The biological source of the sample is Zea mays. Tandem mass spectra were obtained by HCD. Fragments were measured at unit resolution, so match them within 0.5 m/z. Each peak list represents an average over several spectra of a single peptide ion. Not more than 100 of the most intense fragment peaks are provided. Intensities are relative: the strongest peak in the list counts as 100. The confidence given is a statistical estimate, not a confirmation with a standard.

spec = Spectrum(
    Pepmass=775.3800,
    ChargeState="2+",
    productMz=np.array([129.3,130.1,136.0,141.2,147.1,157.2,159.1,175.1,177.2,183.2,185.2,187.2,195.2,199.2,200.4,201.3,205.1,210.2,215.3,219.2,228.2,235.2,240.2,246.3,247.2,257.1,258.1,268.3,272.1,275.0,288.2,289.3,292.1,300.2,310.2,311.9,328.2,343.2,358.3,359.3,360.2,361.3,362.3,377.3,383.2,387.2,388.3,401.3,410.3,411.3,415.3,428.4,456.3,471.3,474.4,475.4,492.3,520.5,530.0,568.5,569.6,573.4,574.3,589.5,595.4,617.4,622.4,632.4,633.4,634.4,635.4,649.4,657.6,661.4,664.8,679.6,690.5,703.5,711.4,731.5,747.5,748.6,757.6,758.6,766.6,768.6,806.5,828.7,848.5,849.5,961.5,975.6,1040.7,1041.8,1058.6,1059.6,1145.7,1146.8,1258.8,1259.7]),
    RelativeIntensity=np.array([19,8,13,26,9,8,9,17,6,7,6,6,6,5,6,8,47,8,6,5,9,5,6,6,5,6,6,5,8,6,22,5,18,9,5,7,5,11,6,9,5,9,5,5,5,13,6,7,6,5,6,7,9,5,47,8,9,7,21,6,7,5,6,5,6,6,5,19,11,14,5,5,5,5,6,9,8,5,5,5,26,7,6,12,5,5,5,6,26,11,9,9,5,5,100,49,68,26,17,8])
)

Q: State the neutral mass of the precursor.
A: Take the m/z, subtract 1.00728, multiply what remains by 2, and you get 1548.745 Da.

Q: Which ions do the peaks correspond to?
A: 175.1 = y1 +R, 288.2 = y2 +I, 474.4 = y4 +GE, 690.5 = y6 +TD, 747.5 = y7 +G, 848.5 = y8 +T, 1058.6 = y10 +PL, 530.0 = y10^2, 1145.7 = y11 +S, 573.4 = y11^2, 1258.8 = y12 +I, 205.1 = b2 +M[Oxidation]G, 292.1 = b3 +S, 492.3 = b5 +IS, 157.2 = y1-H2O, 456.3 = y4-H2O, 1040.7 = y10-H2O, 187.2 = b2-H2O, 387.2 = b4-H2O, 177.2 = a2, 377.3 = a4, 961.5 = b10 or y9, 475.4 = y4+i, 748.6 = y7+i, 849.5 = y8+i, 1059.6 = y10+i, 1146.8 = y11+i, 1259.7 = y12+i

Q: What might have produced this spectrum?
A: M[Oxidation]GSISPLTGTDGEIR, probability 0.99

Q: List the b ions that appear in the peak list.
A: b2, b3 and b5.

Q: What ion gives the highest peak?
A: The ion observed at m/z 1058.6 is y10. It represents the last 10 residues (PLTGTDGEIR), charge 1+.

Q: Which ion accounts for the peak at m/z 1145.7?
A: The ion y11 accounts for m/z 1145.7: the last 11 residues (SPLTGTDGEIR), charge 1+.

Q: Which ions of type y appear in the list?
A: y1, y2, y4, y6, y7, y8, y10, y11 and y12.